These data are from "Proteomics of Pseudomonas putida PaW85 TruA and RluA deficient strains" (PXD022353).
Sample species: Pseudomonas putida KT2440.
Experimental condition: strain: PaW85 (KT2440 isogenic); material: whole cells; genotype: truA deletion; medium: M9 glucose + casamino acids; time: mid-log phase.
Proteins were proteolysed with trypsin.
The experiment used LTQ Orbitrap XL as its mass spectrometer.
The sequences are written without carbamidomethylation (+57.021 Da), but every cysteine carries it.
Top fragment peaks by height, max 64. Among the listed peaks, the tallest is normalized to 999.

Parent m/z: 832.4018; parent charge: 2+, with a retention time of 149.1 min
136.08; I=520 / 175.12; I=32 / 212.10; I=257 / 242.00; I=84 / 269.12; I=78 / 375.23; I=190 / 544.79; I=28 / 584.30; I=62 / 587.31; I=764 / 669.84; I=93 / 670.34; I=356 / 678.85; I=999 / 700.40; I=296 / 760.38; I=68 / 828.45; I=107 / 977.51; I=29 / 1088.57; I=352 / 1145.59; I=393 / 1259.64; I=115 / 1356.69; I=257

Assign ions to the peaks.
{"175.12": "y1 +R", "375.23": "y3 +SL", "587.31": "y5 +PD", "700.40": "y6 +L", "828.45": "y7 +Q", "1088.57": "y9 +PY", "544.79": "y9^2", "1145.59": "y10 +G", "1259.64": "y11 +N", "1356.69": "y12 +P", "678.85": "y12^2", "760.38": "y13^2 +Y", "669.84": "y12-H2O^2", "670.34": "y12-NH3^2", "212.10": "internal-PN", "269.12": "internal-PNG", "136.08": "imm Y"}

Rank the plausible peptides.
  SGYPNGPYQLPDSLR | fairly confident

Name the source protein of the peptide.
Ribonuclease D (rnd, Q88E75), residues 341 to 355.

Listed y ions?
y1, y3, y5, y6, y7, y9, y10, y11, y12 and y13.

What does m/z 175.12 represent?
The identity of the m/z 175.12 peak is y1: the last residue (R), charge 1+.